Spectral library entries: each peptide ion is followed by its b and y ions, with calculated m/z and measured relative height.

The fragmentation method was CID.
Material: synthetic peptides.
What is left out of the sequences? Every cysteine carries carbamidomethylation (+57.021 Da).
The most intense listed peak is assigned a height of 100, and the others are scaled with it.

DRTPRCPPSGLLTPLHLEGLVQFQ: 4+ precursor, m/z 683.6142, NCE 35
	209.450 1 b5+++
	272.135 1 b2
	294.145 100 y2
	295.145 16 b7+++
	313.672 1 b5++
	327.496 4 b8+++
	356.507 2 b9+++
	373.183 3 b3
	375.514 2 b10+++
	393.687 1 b6++
	413.208 3 b11+++
	422.203 24 y3
	442.214 3 b7++
	450.903 2 b12+++
	470.236 4 b4
	484.586 8 b13+++
	521.272 20 y4
	534.256 5 b9++
	554.631 9 b15+++
	562.767 6 b10++
	592.327 6 y10++
	600.318 15 b16+++
	619.309 14 b11++
	626.337 36 b5
	638.012 4 b17+++
	640.854 20 y11++
	675.851 2 b12++
	691.377 4 y6
	700.034 53 b19+++
	726.375 14 b13++
	747.919 3 y13++
	754.740 4 y20+++
	786.368 7 b6
	787.091 8 y21+++
	804.461 62 y14++
	813.437 15 b22+++
	820.420 6 y7
	831.443 13 b15++
	832.972 3 y15++
	872.807 4 y23+++
	876.488 4 y16++
	883.420 4 b7
	899.973 6 b16++
	933.504 5 y8
	956.515 5 b17++
	973.541 2 y18++
	980.473 2 b8
	1021.036 5 b18++
	1049.547 2 b19++
	1053.556 2 y19++
	1067.505 1 b9
	1070.563 1 y9
	1106.089 4 b20++
	1124.527 2 b10
	1131.607 1 y20++
	1155.623 9 b21++
	1180.133 1 y21++
	1183.647 1 y10
	1219.652 10 b22++
	1230.657 1 y22++
	1237.611 1 b11
	1280.700 1 y11
	1308.708 1 y23++
	1350.695 1 b12
	1381.747 1 y12
	1548.795 1 b14

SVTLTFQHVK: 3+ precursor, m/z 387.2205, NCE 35
	147.113 3 y1
	187.108 100 b2
	192.124 1 y3++
	246.181 4 y2
	256.153 1 y4++
	288.155 8 b3
	329.687 2 y5++
	380.211 20 y6++
	383.240 3 y3
	401.239 1 b4
	436.753 31 y7++
	457.740 1 b8++
	502.287 1 b5
	507.274 4 b9++
	511.299 3 y4
	649.356 1 b6
	658.367 3 y5
	759.415 12 y6

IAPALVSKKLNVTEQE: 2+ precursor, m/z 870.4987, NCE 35
	276.119 3 y2
	282.181 5 b3
	353.218 5 b4
	405.162 1 y3
	466.302 6 b5
	506.209 6 y4
	511.342 1 b10++
	544.801 1 y9++
	565.371 11 b6
	568.364 1 b11++
	588.317 1 y10++
	605.278 4 y5
	617.898 1 b12++
	637.851 1 y11++
	652.403 3 b7
	668.422 5 b13++
	694.393 4 y12++
	719.321 5 y6
	729.912 1 y13++
	732.943 6 b14++
	778.438 100 y14++
	780.498 5 b8
	796.972 17 b15++
	813.957 10 y15++
	832.405 4 y7
	908.593 6 b9
	960.500 14 y8
	1021.677 13 b10
	1088.595 8 y9
	1135.720 6 b11
	1175.627 25 y10
	1234.788 21 b12
	1274.695 13 y11
	1335.836 6 b13
	1387.779 4 y12
	1458.816 1 y13
	1464.878 6 b14
	1555.869 2 y14
	1592.937 1 b15